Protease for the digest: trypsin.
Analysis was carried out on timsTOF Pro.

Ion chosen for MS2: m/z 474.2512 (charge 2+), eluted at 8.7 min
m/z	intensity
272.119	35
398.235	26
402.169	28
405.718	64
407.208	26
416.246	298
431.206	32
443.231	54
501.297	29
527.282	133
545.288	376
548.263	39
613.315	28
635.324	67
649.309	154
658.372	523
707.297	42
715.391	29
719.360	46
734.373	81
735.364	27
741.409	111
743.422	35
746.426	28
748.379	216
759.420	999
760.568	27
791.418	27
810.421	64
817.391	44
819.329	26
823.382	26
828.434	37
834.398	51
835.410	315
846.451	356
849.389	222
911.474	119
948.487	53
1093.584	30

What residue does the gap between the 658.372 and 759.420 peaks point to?
Gap: 101.048 | Match: threonine (T) | Residue mass: 101.048

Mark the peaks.
416.25: y4+
545.29: y5+ +E
658.37: y6+ +L
759.42: y7+ +T
846.45: y8+ +S
398.24: y4-H2O+
527.28: y5-H2O+
741.41: y7-H2O+
828.43: y8-H2O+
272.12: b3-H2O+

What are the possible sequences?
TSTLEPTAK
Est. probability: 99%

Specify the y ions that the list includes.
y4, y5, y6, y7 and y8.

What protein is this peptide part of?
ATP synthase subunit 5, mitochondrial (PDIGIT_LOCUS12720, A0A9W4XPI7), residues 65 to 73.

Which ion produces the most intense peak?
m/z 759.420 is due to y7+, that is, the last 7 residues (TLEPTAK), charge 1+.

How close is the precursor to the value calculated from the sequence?
With a calculated m/z of 474.2558, the error comes to -9.8 ppm.